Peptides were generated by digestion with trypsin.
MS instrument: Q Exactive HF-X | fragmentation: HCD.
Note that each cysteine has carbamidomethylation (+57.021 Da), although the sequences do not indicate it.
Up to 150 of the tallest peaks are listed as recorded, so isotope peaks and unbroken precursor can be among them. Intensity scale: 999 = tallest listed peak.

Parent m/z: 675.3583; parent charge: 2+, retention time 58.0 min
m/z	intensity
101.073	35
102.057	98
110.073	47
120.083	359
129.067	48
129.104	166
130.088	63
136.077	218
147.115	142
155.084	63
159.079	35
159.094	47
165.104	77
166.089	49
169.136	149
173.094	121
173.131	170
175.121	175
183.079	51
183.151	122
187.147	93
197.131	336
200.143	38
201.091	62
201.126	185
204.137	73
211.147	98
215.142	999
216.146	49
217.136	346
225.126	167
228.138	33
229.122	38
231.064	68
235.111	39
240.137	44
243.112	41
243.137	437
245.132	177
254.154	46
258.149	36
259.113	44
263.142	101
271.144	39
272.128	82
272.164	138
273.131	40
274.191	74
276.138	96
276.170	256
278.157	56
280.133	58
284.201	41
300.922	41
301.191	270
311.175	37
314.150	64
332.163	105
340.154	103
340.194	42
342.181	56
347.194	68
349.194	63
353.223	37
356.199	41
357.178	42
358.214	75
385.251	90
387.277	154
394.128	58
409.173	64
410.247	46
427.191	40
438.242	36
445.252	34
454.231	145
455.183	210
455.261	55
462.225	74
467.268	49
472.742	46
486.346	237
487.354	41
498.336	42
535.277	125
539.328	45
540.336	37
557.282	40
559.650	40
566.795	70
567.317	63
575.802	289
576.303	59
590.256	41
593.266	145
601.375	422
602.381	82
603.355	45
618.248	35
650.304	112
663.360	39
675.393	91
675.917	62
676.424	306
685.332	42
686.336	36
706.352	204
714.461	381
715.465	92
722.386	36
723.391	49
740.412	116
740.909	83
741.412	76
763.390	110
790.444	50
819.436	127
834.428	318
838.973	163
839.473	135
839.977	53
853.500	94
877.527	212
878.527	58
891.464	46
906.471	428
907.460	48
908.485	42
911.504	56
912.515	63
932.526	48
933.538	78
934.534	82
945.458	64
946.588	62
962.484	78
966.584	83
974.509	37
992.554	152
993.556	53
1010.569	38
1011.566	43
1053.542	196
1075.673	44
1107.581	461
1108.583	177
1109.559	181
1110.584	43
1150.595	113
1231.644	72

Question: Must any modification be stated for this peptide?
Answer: Modifications to report: none.

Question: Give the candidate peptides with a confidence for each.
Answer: EIDDYLDVIVR 99%

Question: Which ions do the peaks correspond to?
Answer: 215.14 a2, 1107.58 y9, 243.14 b2, 601.38 y5, 714.46 y6, 301.19 y5²⁺, 486.35 y4, 136.08 immonium Y, 877.53 y7, 455.18 b4-H2O, 1108.58 y9+i, 175.12 y1, 225.13 b2-H2O, 387.28 y3, 992.55 y8, 340.15 b3-H2O, 102.06 a1, 715.47 y6+i, 602.38 y5+i, 274.19 y2, 878.53 y7+i, 394.13 int DDY, 993.56 y8+i, 216.15 a2+i, 487.35 y4+i, 618.25 b5-H2O

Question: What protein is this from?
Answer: DNA primase (dnaG, A0AAW9JQV8, Carnobacterium maltaromaticum), residues 574 to 584.